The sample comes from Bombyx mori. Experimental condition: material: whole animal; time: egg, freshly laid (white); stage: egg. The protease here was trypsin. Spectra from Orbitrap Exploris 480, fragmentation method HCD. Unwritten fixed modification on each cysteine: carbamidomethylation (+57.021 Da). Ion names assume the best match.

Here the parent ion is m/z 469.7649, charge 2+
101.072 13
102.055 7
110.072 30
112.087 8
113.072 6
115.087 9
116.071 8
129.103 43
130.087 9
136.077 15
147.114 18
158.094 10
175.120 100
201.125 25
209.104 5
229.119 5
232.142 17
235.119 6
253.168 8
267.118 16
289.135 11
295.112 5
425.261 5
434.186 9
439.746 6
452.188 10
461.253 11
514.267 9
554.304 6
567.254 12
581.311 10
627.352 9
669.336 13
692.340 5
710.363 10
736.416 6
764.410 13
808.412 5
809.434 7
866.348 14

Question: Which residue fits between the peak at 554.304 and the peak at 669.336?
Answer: Observed 115.032, residue mass 115.027, matched to aspartate (D).

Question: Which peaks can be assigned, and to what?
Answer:
175.120	y1 +R
425.261	y3 +LH
554.304	y4 +E
669.336	y5 +D
514.267	b4
627.352	b5 +L
764.410	b6 +H
158.094	y1-NH3
808.412	y6-NH3
253.168	b2-NH3
736.416	a6
461.253	parent-NH3++
102.055	imm. E
110.072	imm. H
112.087	imm. R-NH3

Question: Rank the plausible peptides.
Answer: LRDELHR (confidence 85%)

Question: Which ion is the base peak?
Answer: That's y1 at m/z 175.120, in other words the last residue (R), charge 1+.